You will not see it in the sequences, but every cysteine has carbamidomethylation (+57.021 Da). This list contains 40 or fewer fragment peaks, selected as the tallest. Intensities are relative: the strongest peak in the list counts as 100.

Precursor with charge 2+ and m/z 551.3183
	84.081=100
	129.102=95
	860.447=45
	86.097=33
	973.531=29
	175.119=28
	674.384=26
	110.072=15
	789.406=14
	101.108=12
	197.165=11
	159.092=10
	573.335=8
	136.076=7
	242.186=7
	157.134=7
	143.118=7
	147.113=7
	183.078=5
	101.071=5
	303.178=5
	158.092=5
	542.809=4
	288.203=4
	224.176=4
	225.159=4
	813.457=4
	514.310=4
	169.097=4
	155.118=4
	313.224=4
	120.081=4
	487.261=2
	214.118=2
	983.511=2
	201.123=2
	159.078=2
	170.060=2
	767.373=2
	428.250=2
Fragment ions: 175.119 -> y1 +R, 573.335 -> y5, 674.384 -> y6 +T, 789.406 -> y7 +D, 860.447 -> y8 +A, 973.531 -> y9 +L, 242.186 -> b2 +KL, 313.224 -> b3 +A, 428.250 -> b4 +D, 158.092 -> y1-NH3, 224.176 -> b2-H2O, 225.159 -> b2-NH3, 101.108 -> a1, 84.081 -> K-NH3 immonium, 86.097 -> L/I immonium
First choice: KLADTGVLER 99%
Modified residues: none | Calculated mass: 1100.6190 Da | Bonds covered: 6 of 9 | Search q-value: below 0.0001 | Precursor neutral mass: 1100.622 Da | Residues whose order the peaks leave open: G6-E9

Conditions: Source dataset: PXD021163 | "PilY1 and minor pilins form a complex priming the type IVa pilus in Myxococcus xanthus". The sample under study is from Myxococcus xanthus DK 1622. Conditions of this sample: strain: DK1622 derivative. The protease used was trypsin. These spectra were measured on Q Exactive.